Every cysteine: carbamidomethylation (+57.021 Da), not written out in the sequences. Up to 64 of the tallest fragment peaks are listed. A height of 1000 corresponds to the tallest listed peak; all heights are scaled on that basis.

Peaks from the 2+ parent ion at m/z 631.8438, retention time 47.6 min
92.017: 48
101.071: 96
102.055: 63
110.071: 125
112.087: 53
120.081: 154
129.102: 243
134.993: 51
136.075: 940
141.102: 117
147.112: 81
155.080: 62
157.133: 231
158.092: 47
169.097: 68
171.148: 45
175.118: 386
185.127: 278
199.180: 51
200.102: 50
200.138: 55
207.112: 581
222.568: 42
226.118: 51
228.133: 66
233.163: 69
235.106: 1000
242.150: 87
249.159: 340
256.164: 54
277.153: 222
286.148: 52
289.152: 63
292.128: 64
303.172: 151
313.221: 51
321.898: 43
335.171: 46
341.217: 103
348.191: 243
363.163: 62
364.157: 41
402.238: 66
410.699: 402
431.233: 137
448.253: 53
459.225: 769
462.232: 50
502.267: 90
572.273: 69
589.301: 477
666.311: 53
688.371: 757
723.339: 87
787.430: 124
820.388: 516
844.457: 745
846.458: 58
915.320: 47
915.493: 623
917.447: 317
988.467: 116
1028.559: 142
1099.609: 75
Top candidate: YALAGVVSAGAQR
Est. probability: 99%
Lower-ranked matches: none
Elemental formula: C55H91N17O17
Calculated mass: 1261.6779 Da
Precursor mass error: -3.8 ppm
Intensity explained: 62%
Cleavages seen: 11 of 12
Observed mass: 1261.673 Da
Order not shown by the fragments: G10-A11
Assignments:
92.017: 48 unknown
101.071: 96 Imm-Q
102.055: 63 unknown
110.071: 125 unknown
112.087: 53 Imm-R-NH3
120.081: 154 unknown
129.102: 243 unknown
134.993: 51 unknown
136.075: 940 Imm-Y
141.102: 117 unknown
147.112: 81 unknown
155.080: 62 unknown
157.133: 231 int(AL-CO)
158.092: 47 y1-NH3
169.097: 68 unknown
171.148: 45 unknown
175.118: 386 y1
185.127: 278 int(AL)
199.180: 51 unknown
200.102: 50 int(AQ)
200.138: 55 unknown
207.112: 581 a2
222.568: 42 unknown
226.118: 51 unknown
228.133: 66 int(AGV)
233.163: 69 unknown
235.106: 1000 b2
242.150: 87 int(LAG)
249.159: 340 unknown
256.164: 54 int(ALA)
277.153: 222 unknown
286.148: 52 y2-NH3
289.152: 63 unknown
292.128: 64 unknown
303.172: 151 y2
313.221: 51 unknown
321.898: 43 unknown
335.171: 46 unknown
341.217: 103 int(LAGV)
348.191: 243 b3
363.163: 62 unknown
364.157: 41 unknown
402.238: 66 unknown
410.699: 402 unknown
431.233: 137 y4
448.253: 53 unknown
459.225: 769 unknown
462.232: 50 unknown
502.267: 90 y5
572.273: 69 y6-NH3
589.301: 477 y6
666.311: 53 unknown
688.371: 757 y7
723.339: 87 unknown
787.430: 124 y8
820.388: 516 unknown
844.457: 745 y9
846.458: 58 unknown
915.320: 47 unknown
915.493: 623 y10
917.447: 317 unknown
988.467: 116 unknown
1028.559: 142 y11
1099.609: 75 y12

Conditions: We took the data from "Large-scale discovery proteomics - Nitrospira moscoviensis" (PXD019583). Source species: Nitrospira moscoviensis. Sample conditions: run type: fraction series; strain: M-1; genome: NZ_CP011801.1; material: cells; medium: NOB mineral salts medium with nitrite; setting: membrane bioreactor, steady state; extract: soluble protein fraction, high pH reversed-phase fractionated; fraction: high pH fraction 4. Peptides were produced with trypsin as the protease. Instrument | Q Exactive.